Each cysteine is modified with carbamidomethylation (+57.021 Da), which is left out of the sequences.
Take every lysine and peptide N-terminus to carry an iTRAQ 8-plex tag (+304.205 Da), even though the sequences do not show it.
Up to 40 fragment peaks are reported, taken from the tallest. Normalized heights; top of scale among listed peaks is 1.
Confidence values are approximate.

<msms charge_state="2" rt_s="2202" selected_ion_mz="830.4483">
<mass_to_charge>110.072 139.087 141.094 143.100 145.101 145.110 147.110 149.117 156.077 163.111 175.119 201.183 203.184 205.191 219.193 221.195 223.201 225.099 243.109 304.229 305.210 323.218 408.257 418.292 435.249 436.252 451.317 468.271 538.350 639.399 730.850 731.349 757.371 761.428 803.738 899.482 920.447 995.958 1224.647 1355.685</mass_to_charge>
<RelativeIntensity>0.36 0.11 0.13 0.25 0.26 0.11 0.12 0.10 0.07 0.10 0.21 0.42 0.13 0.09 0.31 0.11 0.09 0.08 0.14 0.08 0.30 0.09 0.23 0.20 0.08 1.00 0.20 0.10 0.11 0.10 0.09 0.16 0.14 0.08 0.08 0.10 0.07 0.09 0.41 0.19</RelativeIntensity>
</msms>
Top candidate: MPIDEMTSK
Certainty: very strong, 99%
PTMs: only the fixed ones
Chemical formula: C57[13C]14H122N16[15N]2O22S2
Calculated monoisotopic mass: 1658.8833 Da
Matched intensity: 30%
Bond coverage: 5 of 8
Protein match: type I protein arginine methyltransferase (C7M84_000925, A0A423TV72)
Protein positions: 13-21
Ions assigned: b1 436.25, y8 1224.65, a1 408.26, y1 451.32, y2 538.35, y5 899.48, y3 639.40

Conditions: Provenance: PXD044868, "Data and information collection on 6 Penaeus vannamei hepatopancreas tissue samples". Species of origin: Penaeus vannamei. Experimental condition: material: hepatopancreas; treatment: white spot syndrome virus infection; time: 12 h post infection. The digestion used trypsin. Which instrument? Q Exactive HF.